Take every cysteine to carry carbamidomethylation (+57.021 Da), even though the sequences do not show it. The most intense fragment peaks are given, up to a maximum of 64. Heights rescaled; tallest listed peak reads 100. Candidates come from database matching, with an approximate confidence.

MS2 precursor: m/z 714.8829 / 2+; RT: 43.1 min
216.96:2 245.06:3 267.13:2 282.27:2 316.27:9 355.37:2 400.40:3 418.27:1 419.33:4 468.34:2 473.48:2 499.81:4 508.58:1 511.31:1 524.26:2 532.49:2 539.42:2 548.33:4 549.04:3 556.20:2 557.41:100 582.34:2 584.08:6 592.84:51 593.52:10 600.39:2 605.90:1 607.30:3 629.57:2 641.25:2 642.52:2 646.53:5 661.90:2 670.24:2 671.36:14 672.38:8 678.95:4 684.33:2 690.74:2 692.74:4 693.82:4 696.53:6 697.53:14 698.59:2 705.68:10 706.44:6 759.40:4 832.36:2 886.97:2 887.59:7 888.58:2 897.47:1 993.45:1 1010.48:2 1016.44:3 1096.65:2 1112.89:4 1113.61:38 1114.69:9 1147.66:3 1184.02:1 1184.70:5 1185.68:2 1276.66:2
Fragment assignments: y2 = 282.27 | y3 = 419.33 | y5 = 646.53 | y6 = 759.40 | y8 = 887.59 | y10 = 1113.61 | y10^2+ = 557.41 | y11 = 1184.70 | y11^2+ = 592.84 | b2 = 245.06 | b3 = 316.27 | b7 = 670.24 | b9 = 897.47 | b10 = 1010.48 | b11 = 1147.66 | b12 = 1276.66 | y9-H2O^2+ = 499.81 | y10-H2O^2+ = 548.33 | b6-NH3 = 582.34 | precursor-H2O^2+ = 705.68 | y8 isotope = 888.58 | y10 isotope = 1114.69 | y11 isotope = 1185.68
Likeliest peptide: MLAPEGALNIHEK(+6.02) - confident
Mods: a heavy SILAC label on K13; Elemental formula: C56[13C]6H103N17O19S; Precursor mass error: -1.8 ppm; Explained intensity: 66%; Organism: Mus musculus; Precursor neutral mass: 1427.751 Da; Residues whose order the peaks leave open: M1-L2, P4-E5, G6-A7

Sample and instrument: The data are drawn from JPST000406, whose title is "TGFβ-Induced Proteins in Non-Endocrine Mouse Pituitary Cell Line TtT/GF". Species of origin: Mus musculus. Sample conditions: strain: TtT/GF; material: cultured cells; silac mix: vehicle (light) and TGFβ (heavy); fraction: fraction 10. Digestion: trypsin. Analysis was carried out on LTQ Orbitrap. Fragment masses are of low resolution, good to about 0.5 m/z.